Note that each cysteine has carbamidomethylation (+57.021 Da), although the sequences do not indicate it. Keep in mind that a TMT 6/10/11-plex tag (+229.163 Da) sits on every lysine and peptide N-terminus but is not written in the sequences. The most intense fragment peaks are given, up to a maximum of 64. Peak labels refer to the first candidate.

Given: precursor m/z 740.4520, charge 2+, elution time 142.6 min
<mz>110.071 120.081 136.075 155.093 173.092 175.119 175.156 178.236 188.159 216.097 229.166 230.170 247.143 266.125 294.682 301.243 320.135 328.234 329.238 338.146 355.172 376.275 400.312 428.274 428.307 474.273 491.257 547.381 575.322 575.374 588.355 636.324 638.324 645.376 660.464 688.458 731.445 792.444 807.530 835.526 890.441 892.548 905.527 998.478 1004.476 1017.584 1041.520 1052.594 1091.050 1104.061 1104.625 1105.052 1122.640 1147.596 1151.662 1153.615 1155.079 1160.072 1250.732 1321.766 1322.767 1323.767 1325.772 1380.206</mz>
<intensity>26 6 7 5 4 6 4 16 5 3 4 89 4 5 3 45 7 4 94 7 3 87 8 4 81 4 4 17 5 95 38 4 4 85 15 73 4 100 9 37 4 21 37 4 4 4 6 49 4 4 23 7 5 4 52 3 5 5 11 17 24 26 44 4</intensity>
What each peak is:
120.081 → F immonium
230.170 → tag ion
247.143 → int(VF)
301.243 → a1
329.238 → b1
376.275 → y1
400.312 → a2
428.307 → b2
474.273 → y2-NH3
547.381 → a3
575.374 → b3
588.355 → y3
645.376 → y4
660.464 → a4
688.458 → b4
731.445 → precursor-H2O^2
792.444 → y5
807.530 → a5
835.526 → b5
892.548 → b6
905.527 → y6
1052.594 → y7
1104.625 → b8
1151.662 → y8
What it could be:
1. VVFIFGPDK, very strong
Calculated monoisotopic mass: 1478.8903 Da
Mass error: -0.6 ppm
Intensity explained: 77%
Backbone bonds with an ion: 7 of 8
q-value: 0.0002
Neutral mass: 1478.889 Da
Stretches of unproven order: P7-D8

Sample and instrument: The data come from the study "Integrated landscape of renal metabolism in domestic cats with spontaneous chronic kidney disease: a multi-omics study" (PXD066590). Species: Felis catus. Sample details: material: kidney medulla. Proteolytic enzyme: trypsin. Instrument used: Orbitrap Fusion Lumos.